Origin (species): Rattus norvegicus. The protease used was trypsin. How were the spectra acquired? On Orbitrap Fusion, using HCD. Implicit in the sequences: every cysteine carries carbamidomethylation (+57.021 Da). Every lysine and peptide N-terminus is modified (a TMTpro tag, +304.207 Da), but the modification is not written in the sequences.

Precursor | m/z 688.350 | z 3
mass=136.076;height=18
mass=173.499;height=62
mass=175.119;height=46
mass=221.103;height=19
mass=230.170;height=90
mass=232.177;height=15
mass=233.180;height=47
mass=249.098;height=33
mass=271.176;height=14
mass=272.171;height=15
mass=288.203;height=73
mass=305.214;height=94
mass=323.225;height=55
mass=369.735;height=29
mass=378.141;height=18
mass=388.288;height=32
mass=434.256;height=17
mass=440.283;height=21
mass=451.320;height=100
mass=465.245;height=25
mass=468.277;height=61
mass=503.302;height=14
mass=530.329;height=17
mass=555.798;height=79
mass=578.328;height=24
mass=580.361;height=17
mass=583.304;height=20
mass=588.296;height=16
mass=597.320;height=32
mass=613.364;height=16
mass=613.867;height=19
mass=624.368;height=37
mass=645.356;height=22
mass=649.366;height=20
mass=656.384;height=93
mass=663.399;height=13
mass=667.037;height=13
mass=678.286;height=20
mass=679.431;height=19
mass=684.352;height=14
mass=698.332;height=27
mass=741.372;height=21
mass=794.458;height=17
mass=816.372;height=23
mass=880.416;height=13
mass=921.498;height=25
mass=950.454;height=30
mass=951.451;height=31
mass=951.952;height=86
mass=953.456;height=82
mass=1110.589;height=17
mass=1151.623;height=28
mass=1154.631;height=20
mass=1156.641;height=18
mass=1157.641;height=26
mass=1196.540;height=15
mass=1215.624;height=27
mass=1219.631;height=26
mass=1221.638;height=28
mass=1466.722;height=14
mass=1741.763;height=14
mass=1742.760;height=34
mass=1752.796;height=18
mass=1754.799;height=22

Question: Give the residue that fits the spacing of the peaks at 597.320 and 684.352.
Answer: Observed 87.032, residue mass 87.032, matched to serine (S).

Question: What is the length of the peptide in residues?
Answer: Residues: 13.

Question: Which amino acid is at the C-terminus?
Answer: Lysine (K).

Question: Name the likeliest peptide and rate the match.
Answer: YESGPDGGEEMRK
ID confidence: almost certain

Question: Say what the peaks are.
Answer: 136.076 Y immonium, 305.214 whole tag, 369.735 y3²⁺, 434.256 y4²⁺, 440.283 a1, 451.320 y1, 468.277 b1, 555.798 y7²⁺, 597.320 b2, 684.352 b3, 741.372 b4, 953.456 b6, 1110.589 y7, 1196.540 b9, 1466.722 y11